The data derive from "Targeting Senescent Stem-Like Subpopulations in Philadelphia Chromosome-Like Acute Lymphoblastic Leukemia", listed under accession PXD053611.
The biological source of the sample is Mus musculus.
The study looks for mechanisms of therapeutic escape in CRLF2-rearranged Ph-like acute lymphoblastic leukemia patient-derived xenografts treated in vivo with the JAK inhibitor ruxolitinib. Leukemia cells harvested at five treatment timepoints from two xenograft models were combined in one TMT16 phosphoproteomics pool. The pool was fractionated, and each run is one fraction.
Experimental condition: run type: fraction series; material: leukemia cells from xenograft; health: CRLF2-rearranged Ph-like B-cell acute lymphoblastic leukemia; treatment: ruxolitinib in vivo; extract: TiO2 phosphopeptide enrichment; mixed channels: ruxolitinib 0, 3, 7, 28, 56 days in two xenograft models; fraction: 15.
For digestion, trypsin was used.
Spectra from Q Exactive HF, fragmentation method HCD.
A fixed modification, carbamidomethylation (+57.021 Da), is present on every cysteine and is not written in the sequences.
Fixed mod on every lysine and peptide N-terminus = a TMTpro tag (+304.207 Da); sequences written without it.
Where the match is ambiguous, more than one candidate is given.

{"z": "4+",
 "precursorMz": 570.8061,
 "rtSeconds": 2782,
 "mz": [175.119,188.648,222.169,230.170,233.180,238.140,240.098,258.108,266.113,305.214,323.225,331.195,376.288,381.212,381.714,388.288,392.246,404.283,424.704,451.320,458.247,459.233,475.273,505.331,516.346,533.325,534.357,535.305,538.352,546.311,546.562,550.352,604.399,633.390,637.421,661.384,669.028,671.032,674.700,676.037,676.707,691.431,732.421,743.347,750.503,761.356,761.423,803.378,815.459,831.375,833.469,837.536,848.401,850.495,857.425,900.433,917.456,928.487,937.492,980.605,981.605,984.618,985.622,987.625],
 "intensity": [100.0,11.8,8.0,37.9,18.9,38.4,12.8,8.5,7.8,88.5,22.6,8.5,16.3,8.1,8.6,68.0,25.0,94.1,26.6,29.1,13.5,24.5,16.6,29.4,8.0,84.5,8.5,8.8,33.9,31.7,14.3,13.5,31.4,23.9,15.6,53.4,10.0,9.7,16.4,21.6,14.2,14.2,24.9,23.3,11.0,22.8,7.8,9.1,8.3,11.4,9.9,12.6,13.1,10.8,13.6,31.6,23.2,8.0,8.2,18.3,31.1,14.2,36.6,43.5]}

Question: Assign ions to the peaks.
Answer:
ion	m/z
y1 +R	175.119
y4 +SGR	475.273
y4++	238.140
b1 +V	404.283
b2 +E	533.325
b3 +Q	661.384
b4 +A	732.421
b5 +T	833.469
b6++ +K	633.390
y4-NH3	458.247
y8-H3PO4	917.456
y8-H3PO4++	459.233
y11-H3PO4++	761.423
b5-H2O	815.459
a1	376.288
a2	505.331
parent-H3PO4++++	546.311
whole tag	305.214
parent-H3PO4++++ iso1	546.562

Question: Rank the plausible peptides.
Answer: VEQATKPS(ph)FESGRR, almost certain, 99%

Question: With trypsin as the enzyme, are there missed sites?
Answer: The number of missed sites is 1: after R13.

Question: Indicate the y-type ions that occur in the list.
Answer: y1 and y4.